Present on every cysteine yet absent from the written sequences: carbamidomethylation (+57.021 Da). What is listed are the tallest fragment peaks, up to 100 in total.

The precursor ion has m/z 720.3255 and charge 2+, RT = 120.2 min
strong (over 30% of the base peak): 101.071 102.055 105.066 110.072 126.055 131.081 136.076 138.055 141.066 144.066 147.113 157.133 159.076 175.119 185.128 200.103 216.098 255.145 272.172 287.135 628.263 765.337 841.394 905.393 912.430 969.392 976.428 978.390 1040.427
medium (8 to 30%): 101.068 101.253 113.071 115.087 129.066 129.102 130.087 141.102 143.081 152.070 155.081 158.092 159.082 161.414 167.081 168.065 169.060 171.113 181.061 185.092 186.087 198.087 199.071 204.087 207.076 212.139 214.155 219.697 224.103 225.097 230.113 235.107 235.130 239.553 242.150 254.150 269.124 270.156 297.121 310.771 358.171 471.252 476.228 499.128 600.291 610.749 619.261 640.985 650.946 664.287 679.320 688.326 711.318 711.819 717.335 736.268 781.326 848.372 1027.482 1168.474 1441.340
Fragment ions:
- y2+, 272.17
- y9+, 969.39
- b2+, 185.13
- imm Q, 101.07
- y2-NH3+, 255.15
- a2+, 157.13
- y10+, 1040.43
- y12++, 628.26
- y9-CH4SO+, 905.39
- y10-CH4SO+, 976.43
- y1+, 175.12
- y7+, 765.34
- int(ASQ), 287.14
- p-CH4SO++, 688.33
- y1-NH3+, 158.09
- y6-CH4SO+, 600.29
- b5+, 471.25
- int(ASQ-H2O), 269.12
- y6+, 664.29
- b12+, 1168.47
- b3-H2O+, 254.15
- int(ASQA), 358.17
- y12-H2O++, 619.26
- p-H2O++ iso1, 711.82
- y8-CH4SO+, 848.37
- p-H2O++, 711.32
- y4+, 476.23
Peptide: LASQAGM[+15.9949]TGMGM[+15.9949]PR
Confidence: 80%
Other candidates: LASQAGM[+15.9949]TGM[+15.9949]GMPR (20%)
Localization is not certain.
Source protein: Uncharacterized protein (Bma-clik-1, A0A7I4NMH9)
Position in protein: 210-223

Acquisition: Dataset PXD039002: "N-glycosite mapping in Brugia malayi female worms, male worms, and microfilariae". Sampled organism(s): Brugia malayi. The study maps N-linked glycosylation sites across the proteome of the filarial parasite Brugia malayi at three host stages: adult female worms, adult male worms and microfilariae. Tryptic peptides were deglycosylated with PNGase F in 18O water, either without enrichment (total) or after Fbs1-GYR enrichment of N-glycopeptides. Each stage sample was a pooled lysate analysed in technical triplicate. Sample details: material: whole worms; time: adult male; treatment: PNGase F deglycosylation in 18O water; extract: total tryptic peptides (no enrichment). Peptides were generated by digestion with trypsin. The data come from Q Exactive.